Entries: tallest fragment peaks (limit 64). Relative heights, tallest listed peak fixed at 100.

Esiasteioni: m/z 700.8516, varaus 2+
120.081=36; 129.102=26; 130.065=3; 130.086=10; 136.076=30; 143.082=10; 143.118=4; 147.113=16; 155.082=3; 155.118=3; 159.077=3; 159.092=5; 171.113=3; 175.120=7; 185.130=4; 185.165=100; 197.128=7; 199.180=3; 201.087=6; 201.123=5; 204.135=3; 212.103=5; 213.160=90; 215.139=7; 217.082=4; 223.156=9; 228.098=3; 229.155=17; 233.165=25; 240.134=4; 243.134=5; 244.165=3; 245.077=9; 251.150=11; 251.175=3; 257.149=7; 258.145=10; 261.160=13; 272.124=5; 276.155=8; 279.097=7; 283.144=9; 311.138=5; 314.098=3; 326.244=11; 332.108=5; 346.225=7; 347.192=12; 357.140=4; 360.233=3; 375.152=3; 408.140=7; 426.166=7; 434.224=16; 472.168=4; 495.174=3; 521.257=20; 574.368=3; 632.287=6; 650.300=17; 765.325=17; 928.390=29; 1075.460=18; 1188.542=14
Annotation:
- y1, 147.11
- y2, 276.16
- y3, 347.19
- y4, 434.22
- y5, 521.26
- y6, 650.30
- y7, 765.33
- y8, 928.39
- y9, 1075.46
- y10, 1188.54
- b2, 213.16
- b3, 326.24
- y1-H2O, 129.10
- y1-NH3, 130.09
- y2-H2O, 258.15
- y6-H2O, 632.29
- a2, 185.17
- internal-SA, 159.08
- internal-AE, 201.09
- internal-ES, 217.08
- internal-LF-CO, 233.17
- internal-DE, 245.08
- internal-LF, 261.16
- internal-YD, 279.10
- internal-FY-CO, 283.14
- internal-FY, 311.14
- internal-DES-H2O, 314.10
- internal-DES, 332.11
- internal-ESSA, 375.15
- internal-YDE, 408.14
- internal-FYD, 426.17
- internal-YDES, 495.17
- Imm-F, 120.08
- Imm-Y, 136.08
Proposed peptide: IVLFYDESSAEK
Confidence: very high
Competing matches: none in contention
Calculated monoisotopic mass: 1399.6871 Da
Share of listed intensity explained: 79%
Backbone bonds with an ion: 10 of 11
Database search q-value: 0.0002
Protein: Serine aminopeptidase S33 domain-containing protein (TDE_0371, Q73QS2)
Residues: 341-352

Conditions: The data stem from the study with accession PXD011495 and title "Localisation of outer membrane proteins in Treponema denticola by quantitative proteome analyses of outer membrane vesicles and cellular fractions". The sample material stems from Treponema denticola ATCC 35405. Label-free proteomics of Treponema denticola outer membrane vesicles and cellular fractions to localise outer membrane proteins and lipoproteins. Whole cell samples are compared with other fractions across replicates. Protease: trypsin. The measurements were made on Q Exactive.